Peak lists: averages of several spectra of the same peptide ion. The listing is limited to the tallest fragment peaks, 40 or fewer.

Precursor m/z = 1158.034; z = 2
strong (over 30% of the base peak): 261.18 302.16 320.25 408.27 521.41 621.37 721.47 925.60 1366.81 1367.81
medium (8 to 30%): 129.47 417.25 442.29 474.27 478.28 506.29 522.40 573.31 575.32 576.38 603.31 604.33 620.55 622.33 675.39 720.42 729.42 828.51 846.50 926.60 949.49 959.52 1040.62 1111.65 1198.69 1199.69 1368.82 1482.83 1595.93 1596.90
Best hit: FGDWDVNDPASADGFTVIFNK [high]
PTMs: none; Matched intensity: 76%; Backbone bonds with an ion: 14 of 20
Peak labels:
* 1366.81 = y13
* 1367.81 = y13 isotope
* 408.27 = y3
* 521.41 = y4
* 621.37 = b5
* 320.25 = b3
* 302.16 = b3-H2O
* 261.18 = y2
* 925.60 = y8
* 721.47 = y6
* 478.28 = a4
* 603.31 = b5-H2O
* 1595.93 = y15
* 620.55 = y5
* 1198.69 = y11
* 926.60 = y8 isotope
* 1596.90 = y15 isotope
* 720.42 = b6
* 1040.62 = y9
* 1111.65 = y10
* 1199.69 = y11 isotope
* 622.33 = b5 isotope
* 522.40 = y4 isotope
* 949.49 = b8
* 506.29 = b4

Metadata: The sample material stems from Zea mays. MS/MS fragmentation: HCD. Fragments were measured at unit resolution, so match them within 0.5 m/z.